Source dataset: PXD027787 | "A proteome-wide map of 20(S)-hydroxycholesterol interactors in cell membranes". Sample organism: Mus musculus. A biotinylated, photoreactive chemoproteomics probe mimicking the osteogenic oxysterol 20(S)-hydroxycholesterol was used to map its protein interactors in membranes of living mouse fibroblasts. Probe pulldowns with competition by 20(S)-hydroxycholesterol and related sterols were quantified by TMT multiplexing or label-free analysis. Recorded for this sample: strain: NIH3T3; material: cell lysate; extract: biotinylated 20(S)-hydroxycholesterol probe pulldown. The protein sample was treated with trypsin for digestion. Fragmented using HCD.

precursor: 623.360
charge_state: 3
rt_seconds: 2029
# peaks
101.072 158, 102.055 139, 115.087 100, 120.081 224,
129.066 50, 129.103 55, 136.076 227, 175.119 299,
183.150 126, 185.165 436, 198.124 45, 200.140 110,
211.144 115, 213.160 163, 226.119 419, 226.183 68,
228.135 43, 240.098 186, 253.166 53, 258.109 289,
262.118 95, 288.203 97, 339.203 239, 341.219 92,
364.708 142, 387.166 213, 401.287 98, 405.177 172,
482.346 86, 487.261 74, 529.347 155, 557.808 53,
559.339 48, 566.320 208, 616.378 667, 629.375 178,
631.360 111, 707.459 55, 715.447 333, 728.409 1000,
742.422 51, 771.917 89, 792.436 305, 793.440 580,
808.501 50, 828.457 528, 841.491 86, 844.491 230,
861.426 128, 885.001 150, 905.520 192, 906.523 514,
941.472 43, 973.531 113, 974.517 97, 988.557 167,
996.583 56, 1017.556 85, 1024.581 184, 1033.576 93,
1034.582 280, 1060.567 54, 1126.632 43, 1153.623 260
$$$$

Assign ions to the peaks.
175.119: y1; 288.203: y2; 401.287: y3; 529.347: y4; 616.378: y5; 715.447: y6; 844.491: y7; 973.531: y8; 1060.567: y9; 771.917: y13 2+; 828.457: y14 2+; 885.001: y15 2+; 213.160: b2; 482.346: b4; 707.459: b6; 808.501: b7; 1024.581: b9; 1153.623: b10; 185.165: a2; 996.583: a9; 101.072: imm(Q); 102.055: imm(E)

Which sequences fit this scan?
VLLRPQTSEEVSQILR (firm, 99%)

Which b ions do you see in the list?
b2, b4, b6, b7, b9 and b10.